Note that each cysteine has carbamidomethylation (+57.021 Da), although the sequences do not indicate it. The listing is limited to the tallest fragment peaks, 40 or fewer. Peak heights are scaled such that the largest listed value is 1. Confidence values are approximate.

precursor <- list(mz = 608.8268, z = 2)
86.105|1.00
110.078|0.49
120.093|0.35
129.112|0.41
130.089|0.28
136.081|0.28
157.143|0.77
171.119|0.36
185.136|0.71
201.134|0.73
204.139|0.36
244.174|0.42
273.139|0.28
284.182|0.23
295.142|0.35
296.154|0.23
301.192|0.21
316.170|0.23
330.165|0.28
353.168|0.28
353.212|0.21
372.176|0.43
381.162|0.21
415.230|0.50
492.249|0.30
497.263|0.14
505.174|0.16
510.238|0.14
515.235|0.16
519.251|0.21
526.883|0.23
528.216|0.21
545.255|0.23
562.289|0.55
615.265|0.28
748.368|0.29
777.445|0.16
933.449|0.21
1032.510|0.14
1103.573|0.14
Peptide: IAVANWFNGPK (0.99)
Modifications: none
Formula: C58H85N15O14
Calculated mass: 1215.6400 Da
Precursor mass error: -0.8 ppm
Bond coverage: 8 of 10
Protein match: Alpha-(1,3)-fucosyltransferase (HGK51_03195, A0ABD7CCH5)
Residues: 29-39
Precursor neutral mass: 1215.639 Da
Order not fixed by the main ion series: A4-N5, P10-K11
Peak labels:
  130.089 y1-17
  244.174 y2
  273.139 y5-17^2
  301.192 y3
  415.230 y4
  545.255 y5-17
  562.289 y5
  748.368 y6
  933.449 y8
  1032.510 y9
  1103.573 y10

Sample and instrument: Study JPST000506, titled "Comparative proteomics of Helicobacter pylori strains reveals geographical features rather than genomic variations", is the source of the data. The sample: organism: Helicobacter pylori. Proteolysis: trypsin.